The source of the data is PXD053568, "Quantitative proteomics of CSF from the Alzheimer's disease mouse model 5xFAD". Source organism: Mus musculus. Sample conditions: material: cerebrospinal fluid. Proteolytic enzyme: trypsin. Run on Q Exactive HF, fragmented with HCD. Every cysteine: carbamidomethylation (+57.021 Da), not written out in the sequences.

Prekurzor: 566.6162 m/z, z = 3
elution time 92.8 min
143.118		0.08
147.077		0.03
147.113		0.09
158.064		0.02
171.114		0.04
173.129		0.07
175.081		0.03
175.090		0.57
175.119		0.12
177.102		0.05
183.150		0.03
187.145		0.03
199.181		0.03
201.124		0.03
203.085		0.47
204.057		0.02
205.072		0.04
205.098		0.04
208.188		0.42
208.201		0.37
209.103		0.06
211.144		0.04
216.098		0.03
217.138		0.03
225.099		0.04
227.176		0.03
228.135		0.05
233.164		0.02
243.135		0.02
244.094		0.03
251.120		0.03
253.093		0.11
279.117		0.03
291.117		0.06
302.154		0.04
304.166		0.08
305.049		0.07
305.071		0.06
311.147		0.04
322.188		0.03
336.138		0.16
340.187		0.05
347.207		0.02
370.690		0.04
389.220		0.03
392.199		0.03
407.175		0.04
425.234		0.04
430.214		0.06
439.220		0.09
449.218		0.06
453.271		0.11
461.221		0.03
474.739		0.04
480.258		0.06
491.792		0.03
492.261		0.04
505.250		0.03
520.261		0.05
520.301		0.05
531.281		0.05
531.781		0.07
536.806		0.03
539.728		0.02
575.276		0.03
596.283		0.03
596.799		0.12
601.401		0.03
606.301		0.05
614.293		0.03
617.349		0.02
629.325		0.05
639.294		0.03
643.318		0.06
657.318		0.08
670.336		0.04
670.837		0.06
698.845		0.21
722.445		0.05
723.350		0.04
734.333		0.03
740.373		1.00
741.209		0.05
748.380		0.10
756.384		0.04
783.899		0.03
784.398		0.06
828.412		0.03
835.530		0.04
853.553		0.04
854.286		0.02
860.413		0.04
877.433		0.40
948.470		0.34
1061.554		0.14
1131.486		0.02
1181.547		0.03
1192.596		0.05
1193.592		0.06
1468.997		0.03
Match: MAVGFMLAHPYGFTR
Estimated confidence: 0.99
Mods: none; Calculated mass: 1696.8218 Da; Share of listed intensity explained: 60%; Cleavages seen: 12 of 14; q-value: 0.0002; Precursor neutral mass: 1696.827 Da
Explained peaks:
740.37: y6
175.09: a2
203.09: b2
877.43: y7
948.47: y8
698.85: y12++
336.14: int. GFM
1061.55: y9
175.12: y1
596.80: y10++
748.38: y13++
439.22: y7++
304.17: int. VGF
143.12: int. AV-CO
643.32: y5
430.21: y7-H2O++
1193.59: y10 M+1
480.26: y4
670.84: y11++ M+1
209.10: int. AH
1192.60: y10
531.28: y9++
228.14: int. AVG
177.10: int. GF-CO
723.35: y6-NH3
205.10: int. GF
171.11: int. AV
474.74: y8++
370.69: y6++
302.15: b3
860.41: y7-NH3
670.34: y11++
322.19: int. LAH
279.12: int. FM
251.12: int. FM-CO
783.90: y14++
392.20: int. FML